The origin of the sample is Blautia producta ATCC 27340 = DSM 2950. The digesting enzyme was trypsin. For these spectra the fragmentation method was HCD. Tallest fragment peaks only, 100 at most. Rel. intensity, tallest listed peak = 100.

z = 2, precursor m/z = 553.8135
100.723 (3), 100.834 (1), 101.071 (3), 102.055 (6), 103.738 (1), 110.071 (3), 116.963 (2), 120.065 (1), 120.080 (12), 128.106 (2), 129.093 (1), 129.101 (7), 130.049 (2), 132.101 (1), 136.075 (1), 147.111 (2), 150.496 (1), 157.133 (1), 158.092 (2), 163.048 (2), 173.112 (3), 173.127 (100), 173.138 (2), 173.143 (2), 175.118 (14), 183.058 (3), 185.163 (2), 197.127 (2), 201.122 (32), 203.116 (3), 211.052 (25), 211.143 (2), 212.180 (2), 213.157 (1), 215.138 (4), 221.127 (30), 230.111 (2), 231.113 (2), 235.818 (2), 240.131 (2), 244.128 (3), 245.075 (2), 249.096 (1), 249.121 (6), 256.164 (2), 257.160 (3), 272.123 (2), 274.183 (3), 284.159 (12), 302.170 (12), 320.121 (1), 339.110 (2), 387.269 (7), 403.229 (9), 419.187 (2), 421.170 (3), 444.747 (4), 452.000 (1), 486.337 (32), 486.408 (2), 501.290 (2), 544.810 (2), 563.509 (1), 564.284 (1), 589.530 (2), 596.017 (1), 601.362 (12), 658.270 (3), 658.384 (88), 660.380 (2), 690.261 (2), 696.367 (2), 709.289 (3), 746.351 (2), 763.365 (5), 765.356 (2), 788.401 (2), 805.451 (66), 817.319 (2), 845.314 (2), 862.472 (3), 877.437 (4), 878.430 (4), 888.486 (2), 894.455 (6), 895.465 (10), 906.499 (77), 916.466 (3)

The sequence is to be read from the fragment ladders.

The precursor at m/z 553.8135 with charge 2+ has a neutral mass of 1105.612 Da.

The y ladder begins at 19.018 (water plus a proton) and is read from the C-terminus:
y1 175.118: +156.100 = R
y2 274.183: +99.065 = V
y3 387.269: +113.086 = L/I
y4 486.337: +99.068 = V
y5 601.362: +115.025 = D
y6 658.384: +57.022 = G
y7 805.451: +147.067 = F
y8 906.499: +101.048 = T
From the end of the y ladder to the whole peptide (MH+): 200.12 = a gap that could be L/I + S, or T + V

Take a proton (1.007) as the start and read the b series from the N-terminus:
b2 201.122: +200.115 = a gap that could be L/I + S, or T + V
b3 302.170: +101.048 = T

Together the steps give <gap 200.115>TFGDVLVR, with each open stretch written as its mass. Leu and Ile weigh the same, so both are written L.

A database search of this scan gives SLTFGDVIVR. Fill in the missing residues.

- SL: calculated 200.116, observed 200.115
Calculated mass 1105.613 Da; observed 1105.612 Da.

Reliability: 0.99
Assigned peaks:
175.118  y_1
274.183  y_2
387.269  y_3
486.337  y_4
601.362  y_5
658.384  y_6
805.451  y_7
403.229  y_7^2+
906.499  y_8
201.122  b_2
302.170  b_3
158.092  y_1-17
257.160  y_2-17
888.486  y_8-18
444.747  y_8-18^2+
501.290  y_9-18^2+
284.159  b_3-18
173.127  a_2
544.810  p-18^2+
185.163  int. VI-28
197.127  int. LT-18
213.157  int. VI
215.138  int. LT
221.127  int. TF-28
231.113  int. TF-18
249.121  int. TF
272.123  int. GDV
320.121  int. FGD
419.187  int. FGDV
421.170  int. TFGD
120.080  F immonium